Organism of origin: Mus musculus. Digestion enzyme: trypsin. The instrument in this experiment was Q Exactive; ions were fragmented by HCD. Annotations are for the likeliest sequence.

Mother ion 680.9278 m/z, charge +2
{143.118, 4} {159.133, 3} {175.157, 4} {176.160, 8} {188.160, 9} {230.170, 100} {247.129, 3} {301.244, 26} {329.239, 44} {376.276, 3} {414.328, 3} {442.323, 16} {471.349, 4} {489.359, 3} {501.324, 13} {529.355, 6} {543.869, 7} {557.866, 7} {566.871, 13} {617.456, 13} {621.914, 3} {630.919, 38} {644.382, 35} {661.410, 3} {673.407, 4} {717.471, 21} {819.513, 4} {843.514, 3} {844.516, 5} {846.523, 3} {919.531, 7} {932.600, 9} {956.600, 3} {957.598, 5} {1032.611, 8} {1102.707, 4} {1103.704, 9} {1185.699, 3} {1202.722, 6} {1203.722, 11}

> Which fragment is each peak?
m/z 230.170: whole tag
m/z 301.244: a1
m/z 329.239: b1
m/z 376.276: y1
m/z 414.328: a2
m/z 442.323: b2
m/z 471.349: y2-H2O
m/z 489.359: y2
m/z 529.355: b3
m/z 644.382: b4
m/z 717.471: y3
m/z 919.531: y5
m/z 1032.611: y6

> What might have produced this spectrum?
[TMT6plex]-VLSDK[Succinyl]LK[TMT6plex], probability 0.90

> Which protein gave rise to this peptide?
Tropomyosin alpha-1 chain (Tpm1, P58771), residues 227 to 233.

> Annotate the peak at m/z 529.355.
What appears at m/z 529.355 is b3, namely the first 3 residues (VLS), charge 1+.

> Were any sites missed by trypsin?
Count: 0.

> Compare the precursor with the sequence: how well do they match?
Expected m/z 680.9262; deviation +2.3 ppm.